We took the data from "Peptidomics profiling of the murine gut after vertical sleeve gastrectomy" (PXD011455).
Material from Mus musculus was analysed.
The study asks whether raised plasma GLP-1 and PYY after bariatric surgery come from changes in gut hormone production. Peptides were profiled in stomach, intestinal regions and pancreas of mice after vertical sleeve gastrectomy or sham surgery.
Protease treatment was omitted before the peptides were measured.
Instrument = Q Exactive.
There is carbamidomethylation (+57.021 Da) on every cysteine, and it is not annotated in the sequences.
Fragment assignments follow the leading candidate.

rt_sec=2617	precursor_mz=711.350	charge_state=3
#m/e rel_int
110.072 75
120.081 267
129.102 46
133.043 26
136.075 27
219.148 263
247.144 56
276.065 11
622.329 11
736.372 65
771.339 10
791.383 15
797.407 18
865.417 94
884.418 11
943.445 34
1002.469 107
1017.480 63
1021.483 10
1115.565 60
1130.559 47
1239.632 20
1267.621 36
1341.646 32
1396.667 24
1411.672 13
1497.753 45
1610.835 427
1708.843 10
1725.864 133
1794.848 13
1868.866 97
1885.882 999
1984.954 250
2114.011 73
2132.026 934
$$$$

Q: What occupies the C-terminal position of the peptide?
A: Glycine (G)

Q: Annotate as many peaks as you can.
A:
622.329,y(5)
736.372,y(6)
865.417,y(7)
1002.469,y(8)
1115.565,y(9)
1341.646,y(11)
1497.753,y(12)
1610.835,y(13)
1725.864,y(14)
1885.882,y(15)
943.445,y(15)²⁺
1984.954,y(16)
247.144,b(2)
791.383,b(6)
1017.480,b(8)
1130.559,b(9)
1267.621,b(10)
1396.667,b(11)
797.407,y(13)-NH3²⁺
1708.843,y(14)-NH3
1868.866,y(15)-NH3
219.148,a(2)
1239.632,a(10)
2132.026,precursor
276.065,int(CD)
110.072,immonium H
120.081,immonium F
133.043,immonium C(cam)
136.075,immonium Y

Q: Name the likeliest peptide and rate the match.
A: FVCDIRPEIHENYRING
Confidence: firm

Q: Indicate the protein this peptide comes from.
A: V-type proton ATPase subunit G 1 (Atp6v1g1, Q9CR51), residues 102 to 118.

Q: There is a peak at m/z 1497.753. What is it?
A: m/z 1497.753 is assigned as y(12), that is, the last 12 residues (RPEIHENYRING), charge 1+.